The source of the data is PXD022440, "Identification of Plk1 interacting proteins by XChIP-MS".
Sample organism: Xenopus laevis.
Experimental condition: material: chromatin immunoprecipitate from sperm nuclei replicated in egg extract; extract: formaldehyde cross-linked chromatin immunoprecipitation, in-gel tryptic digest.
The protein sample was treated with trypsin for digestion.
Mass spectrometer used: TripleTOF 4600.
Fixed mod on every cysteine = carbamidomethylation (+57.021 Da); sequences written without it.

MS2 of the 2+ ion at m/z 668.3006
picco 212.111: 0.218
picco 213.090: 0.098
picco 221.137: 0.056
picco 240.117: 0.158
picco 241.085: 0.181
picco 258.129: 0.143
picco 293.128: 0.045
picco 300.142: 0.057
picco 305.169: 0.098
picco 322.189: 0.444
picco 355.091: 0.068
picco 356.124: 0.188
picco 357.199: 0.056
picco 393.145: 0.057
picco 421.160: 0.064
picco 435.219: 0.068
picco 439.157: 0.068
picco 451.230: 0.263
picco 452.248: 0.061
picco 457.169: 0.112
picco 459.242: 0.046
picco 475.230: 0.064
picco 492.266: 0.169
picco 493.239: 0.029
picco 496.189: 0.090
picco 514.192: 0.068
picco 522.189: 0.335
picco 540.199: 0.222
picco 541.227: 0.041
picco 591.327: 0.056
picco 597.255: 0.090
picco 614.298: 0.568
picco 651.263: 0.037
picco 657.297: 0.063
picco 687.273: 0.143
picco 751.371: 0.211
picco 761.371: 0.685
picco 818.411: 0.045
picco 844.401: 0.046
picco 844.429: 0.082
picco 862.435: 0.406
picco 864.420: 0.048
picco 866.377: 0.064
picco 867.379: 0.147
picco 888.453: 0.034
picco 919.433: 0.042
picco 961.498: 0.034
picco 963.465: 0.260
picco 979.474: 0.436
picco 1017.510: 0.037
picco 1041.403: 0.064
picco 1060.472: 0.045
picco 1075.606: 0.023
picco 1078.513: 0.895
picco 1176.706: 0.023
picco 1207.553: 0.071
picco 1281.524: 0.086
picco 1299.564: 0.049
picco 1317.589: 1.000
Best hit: QEDTTFYEFR
ID confidence: secure, 99%
Modified residues: none | Precursor error: +6.5 ppm | Cleavages seen: 7 of 9 | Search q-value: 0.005 | Observed mass: 1334.587 Da | Order not fixed by the main ion series: F9-R10
Peak assignments: 1078.513 -> y8, 761.371 -> y5, 614.298 -> y4, 322.189 -> y2, 451.230 -> y3, 963.465 -> y7, 241.085 -> b2-NH3, 305.169 -> y2-NH3, 1207.553 -> y9, 844.401 -> y6-H2O, 1060.472 -> y8-H2O